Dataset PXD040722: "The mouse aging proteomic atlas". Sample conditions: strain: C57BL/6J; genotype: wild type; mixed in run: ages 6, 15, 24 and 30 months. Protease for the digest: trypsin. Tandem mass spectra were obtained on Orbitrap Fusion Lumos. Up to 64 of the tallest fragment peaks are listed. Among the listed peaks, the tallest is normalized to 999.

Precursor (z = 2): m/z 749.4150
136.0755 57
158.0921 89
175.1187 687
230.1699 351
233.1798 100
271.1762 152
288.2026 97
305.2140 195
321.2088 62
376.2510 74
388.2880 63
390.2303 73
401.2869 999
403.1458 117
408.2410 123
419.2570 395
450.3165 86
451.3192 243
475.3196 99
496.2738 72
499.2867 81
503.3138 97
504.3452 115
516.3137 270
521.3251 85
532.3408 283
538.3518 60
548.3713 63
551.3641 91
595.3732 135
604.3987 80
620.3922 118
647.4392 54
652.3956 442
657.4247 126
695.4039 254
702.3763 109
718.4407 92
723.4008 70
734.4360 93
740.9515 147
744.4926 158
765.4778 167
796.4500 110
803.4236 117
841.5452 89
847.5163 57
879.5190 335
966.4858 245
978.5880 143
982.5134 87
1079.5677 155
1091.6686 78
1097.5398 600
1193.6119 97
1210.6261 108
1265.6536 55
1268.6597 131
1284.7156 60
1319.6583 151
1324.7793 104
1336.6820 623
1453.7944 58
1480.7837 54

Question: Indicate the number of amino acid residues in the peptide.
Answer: The peptide is 10 residues long.

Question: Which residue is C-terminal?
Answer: Arginine (R).

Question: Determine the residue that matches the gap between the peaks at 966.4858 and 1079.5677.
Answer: Here the gap is 113.0819, a match for leucine or isoleucine (L/I) with its residue mass of 113.0841.

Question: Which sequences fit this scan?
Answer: [TMTpro]-NIYTGEDILR
Confidence in the match: near certain

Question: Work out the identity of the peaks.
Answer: immonium Y = 136.0755, y1-NH3 = 158.0921, y1 = 175.1187, y2-NH3 = 271.1762, y2 = 288.2026, whole tag = 305.2140, y3 = 401.2869, int(TGED) = 403.1458, b1 = 419.2570, y4-NH3 = 499.2867, a2 = 504.3452, y4 = 516.3137, b2 = 532.3408, b3 = 695.4039, y6 = 702.3763, b4 = 796.4500, y7 = 803.4236, y8 = 966.4858, b6 = 982.5134, y9 = 1079.5677, b7 = 1097.5398, b8 = 1210.6261

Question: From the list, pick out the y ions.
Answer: y1, y2, y3, y4, y6, y7, y8 and y9.